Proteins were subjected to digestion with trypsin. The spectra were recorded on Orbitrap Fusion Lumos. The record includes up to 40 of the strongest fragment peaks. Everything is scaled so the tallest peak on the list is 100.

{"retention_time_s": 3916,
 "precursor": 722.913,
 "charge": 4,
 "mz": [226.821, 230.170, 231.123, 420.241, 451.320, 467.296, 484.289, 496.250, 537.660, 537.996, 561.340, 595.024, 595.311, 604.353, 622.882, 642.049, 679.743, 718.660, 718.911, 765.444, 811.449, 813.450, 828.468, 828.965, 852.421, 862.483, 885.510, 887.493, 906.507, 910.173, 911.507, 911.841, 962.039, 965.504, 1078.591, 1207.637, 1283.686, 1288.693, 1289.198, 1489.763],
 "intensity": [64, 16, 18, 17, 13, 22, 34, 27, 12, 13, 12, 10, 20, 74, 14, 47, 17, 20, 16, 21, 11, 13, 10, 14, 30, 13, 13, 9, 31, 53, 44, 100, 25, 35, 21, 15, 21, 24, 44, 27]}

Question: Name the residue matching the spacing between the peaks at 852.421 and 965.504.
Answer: The distance between the peaks is 113.083, which fits the residue mass of leucine or isoleucine (L/I), 113.084.

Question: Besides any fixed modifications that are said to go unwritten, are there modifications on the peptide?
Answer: Yes. Modification(s): a TMTpro tag on the N-terminus, a TMTpro tag on K2 and a TMTpro tag on K4.

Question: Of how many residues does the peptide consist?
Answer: It contains 17 residues.

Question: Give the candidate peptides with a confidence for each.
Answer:
* (tmtpro)-DK(tmtpro)DK(tmtpro)PNAEILEQVAYSR [0.99]

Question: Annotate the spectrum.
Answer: 420.241 [b1+] | 467.296 [b4+++] | 484.289 [b3++] | 496.250 [y4+] | 537.660 [b6+++] | 537.996 [b6+++ 13C] | 561.340 [b7+++] | 604.353 [b8+++] | 642.049 [b9+++] | 679.743 [b10+++] | 718.660 [p-NH3++++] | 718.911 [p-NH3++++ 13C] | 765.444 [b12+++] | 852.421 [y7+] | 965.504 [y8+] | 1078.591 [y9+] | 1207.637 [y10+] | 1489.763 [y13+]

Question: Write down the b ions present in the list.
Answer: b1, b3, b4, b6, b7, b8, b9, b10 and b12.